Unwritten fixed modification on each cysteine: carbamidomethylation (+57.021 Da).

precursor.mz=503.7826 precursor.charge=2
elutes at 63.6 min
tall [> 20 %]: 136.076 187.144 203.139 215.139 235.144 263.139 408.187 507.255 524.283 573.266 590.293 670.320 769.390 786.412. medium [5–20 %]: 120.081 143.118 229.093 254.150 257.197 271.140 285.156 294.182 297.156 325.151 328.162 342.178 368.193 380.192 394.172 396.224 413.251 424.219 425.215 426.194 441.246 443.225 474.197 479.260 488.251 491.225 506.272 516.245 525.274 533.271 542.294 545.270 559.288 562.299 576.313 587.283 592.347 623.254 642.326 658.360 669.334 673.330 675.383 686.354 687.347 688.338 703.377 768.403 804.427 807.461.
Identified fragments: 235.144 [a2], 263.139 [b2], 203.139 [y2], 136.076 [Y immonium], 187.144 [internal LT-CO], 590.293 [b6], 573.266 [b6-NH3], 215.139 [internal LT], 786.412 [b8-H2O], 328.162 [internal VGNG], 675.383 [a7], 562.299 [a6], 229.093 [internal GNG], 533.271 [b5], 516.245 [b5-NH3], 686.354 [b7-NH3], 271.140 [internal VGN], 804.427 [b8], 342.178 [internal GNGL], 285.156 [internal NGL], 703.377 [b7]
Rank 1: VYVGNGLTLA, near certain, 99%
PTMs: none; Molecular formula: C46H75N11O14; Calculated mass: 1005.5495 Da; Precursor mass error: +1.1 ppm; Share of listed intensity explained: 53%; Bond coverage: 5 of 9; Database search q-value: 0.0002; Specificity: one end was not made by the enzyme; Order not shown by the fragments: V1-Y2, V3-N5, L9-A10

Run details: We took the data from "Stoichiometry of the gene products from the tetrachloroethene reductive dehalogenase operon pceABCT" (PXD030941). Digested with trypsin. MS/MS acquired on Orbitrap Exploris 480.